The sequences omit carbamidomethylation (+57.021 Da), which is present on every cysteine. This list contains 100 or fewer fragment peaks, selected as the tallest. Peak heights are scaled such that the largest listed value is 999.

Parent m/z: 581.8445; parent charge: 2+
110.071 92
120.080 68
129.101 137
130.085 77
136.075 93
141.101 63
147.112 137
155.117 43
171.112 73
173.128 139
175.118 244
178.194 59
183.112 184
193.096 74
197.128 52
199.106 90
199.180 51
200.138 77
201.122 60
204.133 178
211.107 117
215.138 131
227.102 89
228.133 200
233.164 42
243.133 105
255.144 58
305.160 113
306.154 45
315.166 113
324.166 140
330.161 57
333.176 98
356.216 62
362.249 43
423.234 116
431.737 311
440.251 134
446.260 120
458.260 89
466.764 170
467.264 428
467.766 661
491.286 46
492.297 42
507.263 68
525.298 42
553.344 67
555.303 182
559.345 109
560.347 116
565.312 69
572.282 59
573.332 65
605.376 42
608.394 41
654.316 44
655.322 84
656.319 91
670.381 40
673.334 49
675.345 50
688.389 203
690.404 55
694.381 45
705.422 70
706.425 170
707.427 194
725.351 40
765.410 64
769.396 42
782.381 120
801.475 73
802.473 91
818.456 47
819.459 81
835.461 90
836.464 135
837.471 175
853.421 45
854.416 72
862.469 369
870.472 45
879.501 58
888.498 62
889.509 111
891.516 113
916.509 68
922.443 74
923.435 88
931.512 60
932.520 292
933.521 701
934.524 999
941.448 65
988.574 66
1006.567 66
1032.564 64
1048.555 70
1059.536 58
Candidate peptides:
- LGLPARPWPR [very high]
Mods: none; Precursor error: -2.3 ppm; Explained intensity: 17%; Backbone bonds with an ion: 6 of 9; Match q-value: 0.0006; Source protein: Mitochondrial amidoxime reducing component 2 (MTARC2, Q969Z3); Protein's organism: Homo sapiens
Ion assignments:
175.118,y1
555.303,y4
879.501,y7
440.251,y7++
525.298,y9++
171.112,b2
608.394,b6
891.516,b8
446.260,b8++
988.574,b9
255.144,y2-NH3
694.381,y5-NH3
765.410,y6-NH3
862.469,y7-NH3
431.737,y7-NH3++
1032.564,y9-NH3
573.332,prec-NH3++

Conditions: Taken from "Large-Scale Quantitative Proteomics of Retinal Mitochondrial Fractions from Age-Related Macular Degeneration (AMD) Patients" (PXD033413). The sample originates from Homo sapiens. The sample: material: retinal pigment epithelium, organelle-enriched fraction; clinical group: early AMD (Minnesota Grading System stage 2). The proteins were cleaved with trypsin. The instrument in this experiment was Orbitrap Fusion Lumos.